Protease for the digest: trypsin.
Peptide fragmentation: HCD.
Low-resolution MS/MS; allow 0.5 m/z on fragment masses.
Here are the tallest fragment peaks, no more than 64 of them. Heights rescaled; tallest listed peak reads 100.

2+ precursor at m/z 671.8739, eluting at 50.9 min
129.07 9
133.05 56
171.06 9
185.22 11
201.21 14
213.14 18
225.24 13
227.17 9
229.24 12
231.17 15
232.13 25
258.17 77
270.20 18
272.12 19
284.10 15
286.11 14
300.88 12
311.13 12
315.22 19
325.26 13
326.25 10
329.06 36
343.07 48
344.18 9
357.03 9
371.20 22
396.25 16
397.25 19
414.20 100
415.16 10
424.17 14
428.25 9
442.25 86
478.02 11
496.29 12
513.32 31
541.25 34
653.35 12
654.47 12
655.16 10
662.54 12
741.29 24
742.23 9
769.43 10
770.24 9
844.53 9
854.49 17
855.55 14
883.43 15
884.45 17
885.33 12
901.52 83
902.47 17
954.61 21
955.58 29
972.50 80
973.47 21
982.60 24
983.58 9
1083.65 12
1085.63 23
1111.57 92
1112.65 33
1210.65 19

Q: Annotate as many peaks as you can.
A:
| m/z | ion |
|---|---|
| 133.05 | y1 +N |
| 232.13 | y2 +V |
| 844.53 | y7 |
| 901.52 | y8 +G |
| 972.50 | y9 +A |
| 1085.63 | y10 +L |
| 258.17 | b3 +SGL |
| 371.20 | b4 +L |
| 442.25 | b5 +A |
| 982.60 | b10 |
| 1111.57 | b11 +E |
| 1210.65 | b12 +V |
| 884.45 | y8-NH3 |
| 424.17 | b5-H2O |
| 1083.65 | a11 |
| 883.43 | b9 or y8-H2O |
| 885.33 | y8-NH3 isotope |
| 902.47 | y8 isotope |
| 973.47 | y9 isotope |
| 983.58 | b10 isotope |
| 1112.65 | b11 isotope |

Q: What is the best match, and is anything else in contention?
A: SGLLAGDRLVEVN (0.99)

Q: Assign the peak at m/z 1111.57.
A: The annotation at m/z 1111.57 is b11, which stands for the first 11 residues (SGLLAGDRLVE), charge 1+.